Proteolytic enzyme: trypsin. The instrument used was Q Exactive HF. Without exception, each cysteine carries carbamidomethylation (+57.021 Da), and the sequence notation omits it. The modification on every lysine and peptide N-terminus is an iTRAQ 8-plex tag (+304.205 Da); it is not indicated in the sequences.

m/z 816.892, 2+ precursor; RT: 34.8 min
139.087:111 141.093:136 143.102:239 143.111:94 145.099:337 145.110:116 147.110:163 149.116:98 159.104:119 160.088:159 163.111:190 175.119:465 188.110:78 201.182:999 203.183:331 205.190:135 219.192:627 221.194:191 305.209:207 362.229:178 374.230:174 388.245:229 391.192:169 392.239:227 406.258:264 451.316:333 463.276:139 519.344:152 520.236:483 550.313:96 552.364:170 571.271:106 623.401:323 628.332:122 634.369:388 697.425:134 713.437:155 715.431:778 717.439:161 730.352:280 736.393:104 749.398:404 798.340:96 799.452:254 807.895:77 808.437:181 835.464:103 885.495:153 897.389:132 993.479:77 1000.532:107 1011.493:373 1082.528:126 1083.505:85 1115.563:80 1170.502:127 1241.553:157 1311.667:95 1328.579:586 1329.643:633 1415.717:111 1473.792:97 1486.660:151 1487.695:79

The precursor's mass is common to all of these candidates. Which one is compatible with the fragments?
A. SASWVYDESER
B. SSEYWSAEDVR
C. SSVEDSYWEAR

SASWVYDESER, listed as A.

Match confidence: firm, 99%
Annotated peaks:
y1 +R 175.12
y3 +SE 391.19
y4 +E 520.24
y6 +YD 798.34
y7 +V 897.39
y9 +SW 1170.50
y10 +A 1241.55
b1 +S 392.24
b2 +A 463.28
b3 +S 550.31
b4 +W 736.39
b5 +V 835.46
b9 1329.64
prec-H2O²⁺ 807.90